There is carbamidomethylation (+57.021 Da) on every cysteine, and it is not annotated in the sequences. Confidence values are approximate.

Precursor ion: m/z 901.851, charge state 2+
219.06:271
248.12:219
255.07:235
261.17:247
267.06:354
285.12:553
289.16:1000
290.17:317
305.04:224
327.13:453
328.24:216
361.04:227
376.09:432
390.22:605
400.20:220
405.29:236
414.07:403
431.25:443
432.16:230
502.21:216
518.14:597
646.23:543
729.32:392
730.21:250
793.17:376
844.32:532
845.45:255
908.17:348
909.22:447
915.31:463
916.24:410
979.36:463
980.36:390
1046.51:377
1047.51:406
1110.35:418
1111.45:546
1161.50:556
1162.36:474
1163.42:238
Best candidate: AGCSMADMADM[Oxidation]QQTNR
ID confidence: 98%
Lower-ranked matches: none close
Backbone bonds with an ion: 8 of 15
Protein match: Quinolinate synthase (nadA, Q9KWZ1)
Species: Bacillus subtilis
Neutral mass: 1801.687 Da
Order not fixed by the main ion series: A1-S4, M5-D7, T14-R16
Fragment ions:
219.06:271 <?>
248.12:219 <?>
255.07:235 <?>
261.17:247 <a3>
267.06:354 <?>
285.12:553 <?>
289.16:1000 <y2 or b3>
290.17:317 <?>
305.04:224 <?>
327.13:453 <?>
328.24:216 <?>
361.04:227 <?>
376.09:432 <b4>
390.22:605 <y3>
400.20:220 <?>
405.29:236 <?>
414.07:403 <?>
431.25:443 <?>
432.16:230 <?>
502.21:216 <?>
518.14:597 <y4>
646.23:543 <y5>
729.32:392 <?>
730.21:250 <?>
793.17:376 <y6>
844.32:532 <?>
845.45:255 <?>
908.17:348 <y7>
909.22:447 <?>
915.31:463 <?>
916.24:410 <?>
979.36:463 <y8>
980.36:390 <?>
1046.51:377 <?>
1047.51:406 <?>
1110.35:418 <y9>
1111.45:546 <?>
1161.50:556 <?>
1162.36:474 <?>
1163.42:238 <?>

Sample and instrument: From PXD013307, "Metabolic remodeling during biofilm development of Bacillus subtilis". Biological source: Bacillus subtilis subsp. subtilis NCIB 3610 = ATCC 6051 = DSM 10. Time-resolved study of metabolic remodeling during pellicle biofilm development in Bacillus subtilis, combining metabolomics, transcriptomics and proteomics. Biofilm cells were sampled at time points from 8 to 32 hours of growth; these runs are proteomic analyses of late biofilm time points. The sample: strain: NCIB 3610; material: pellicle biofilm cells; time: 28 h. The protease used was trypsin. Peptide fragmentation: HCD. The fragment scans are low resolution (about ±0.5 m/z).